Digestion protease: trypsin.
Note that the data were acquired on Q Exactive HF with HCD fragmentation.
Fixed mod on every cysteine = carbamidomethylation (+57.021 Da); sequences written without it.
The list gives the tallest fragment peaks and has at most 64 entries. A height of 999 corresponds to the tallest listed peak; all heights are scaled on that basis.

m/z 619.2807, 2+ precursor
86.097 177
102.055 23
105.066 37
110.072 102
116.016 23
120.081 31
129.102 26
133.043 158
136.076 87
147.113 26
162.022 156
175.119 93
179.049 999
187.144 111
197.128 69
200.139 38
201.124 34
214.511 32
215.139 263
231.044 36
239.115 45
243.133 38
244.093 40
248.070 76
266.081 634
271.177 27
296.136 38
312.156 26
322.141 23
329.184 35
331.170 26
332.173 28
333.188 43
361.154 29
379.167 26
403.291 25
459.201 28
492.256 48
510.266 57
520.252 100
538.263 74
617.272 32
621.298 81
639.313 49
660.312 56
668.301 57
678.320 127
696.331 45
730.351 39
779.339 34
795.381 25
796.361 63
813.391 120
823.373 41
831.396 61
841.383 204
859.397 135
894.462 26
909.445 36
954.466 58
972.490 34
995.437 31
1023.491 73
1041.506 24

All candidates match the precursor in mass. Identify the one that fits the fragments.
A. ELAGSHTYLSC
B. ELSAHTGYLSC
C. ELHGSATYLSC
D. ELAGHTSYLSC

B; ELSAHTGYLSC. b and y ions matched to peaks: 8 for A, 10 for B, 8 for C and 8 for D.

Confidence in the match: firm, 99%
Fragment annotation:
y1: 179.049
y2: 266.081
a2: 215.139
b8-H2O: 841.383
Imm-L/I: 86.097
Imm-C(cam): 133.043
b8: 859.397
b7-H2O: 678.320
Imm-H: 110.072
b5-H2O: 520.252
Imm-Y: 136.076
b6-H2O: 621.298
y2-H2O: 248.070
b5: 538.263
a8: 831.396
b9-H2O: 954.466
a5: 510.266
b6: 639.313
internal HT: 239.115
b7: 696.331
b2: 243.133
internal SAH: 296.136
internal LS: 201.124
b9: 972.490
y9: 995.437
y3-H2O: 361.154
internal HTGY: 459.201
y3: 379.167
b3-H2O: 312.156
b10-H2O: 1041.506
a1: 102.055
internal TGY: 322.141